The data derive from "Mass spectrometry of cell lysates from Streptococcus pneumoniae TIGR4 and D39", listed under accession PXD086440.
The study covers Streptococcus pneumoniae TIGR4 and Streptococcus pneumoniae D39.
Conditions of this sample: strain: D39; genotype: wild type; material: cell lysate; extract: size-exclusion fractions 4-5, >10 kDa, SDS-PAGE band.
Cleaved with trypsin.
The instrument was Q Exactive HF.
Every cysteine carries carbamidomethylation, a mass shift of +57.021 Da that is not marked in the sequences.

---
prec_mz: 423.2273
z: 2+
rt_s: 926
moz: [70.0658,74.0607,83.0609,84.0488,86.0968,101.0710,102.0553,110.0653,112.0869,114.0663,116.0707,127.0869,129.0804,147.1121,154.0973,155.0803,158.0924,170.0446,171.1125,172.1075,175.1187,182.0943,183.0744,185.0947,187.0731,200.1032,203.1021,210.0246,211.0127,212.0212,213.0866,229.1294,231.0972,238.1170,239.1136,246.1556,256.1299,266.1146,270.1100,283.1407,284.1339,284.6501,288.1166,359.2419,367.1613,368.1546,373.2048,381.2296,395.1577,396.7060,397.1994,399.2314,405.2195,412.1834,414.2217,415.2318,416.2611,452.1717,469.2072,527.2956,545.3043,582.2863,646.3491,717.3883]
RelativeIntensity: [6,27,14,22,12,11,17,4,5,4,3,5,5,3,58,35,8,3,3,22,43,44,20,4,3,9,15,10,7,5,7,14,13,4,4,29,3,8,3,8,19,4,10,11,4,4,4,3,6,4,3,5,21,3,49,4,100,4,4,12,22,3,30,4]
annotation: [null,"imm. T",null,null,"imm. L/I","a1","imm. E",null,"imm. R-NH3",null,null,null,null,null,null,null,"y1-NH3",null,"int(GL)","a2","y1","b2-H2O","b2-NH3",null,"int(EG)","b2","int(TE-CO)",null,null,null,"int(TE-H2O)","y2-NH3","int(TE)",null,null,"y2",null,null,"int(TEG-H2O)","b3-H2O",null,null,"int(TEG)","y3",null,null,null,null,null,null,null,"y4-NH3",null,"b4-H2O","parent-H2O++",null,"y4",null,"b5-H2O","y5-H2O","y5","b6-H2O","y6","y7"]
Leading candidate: QATEGLAR
Probability: 0.99
Other candidates: n/a
Mods: none | Elemental formula: C34H60N12O13 | Share of listed intensity explained: 66% | Backbone bonds with an ion: 7 of 7 | Protein: Phosphoglucomutase (pgm, A0A0H2ZN08) | Location: 65-72 | Protein's organism: Streptococcus pneumoniae | Order not fixed by the main ion series: none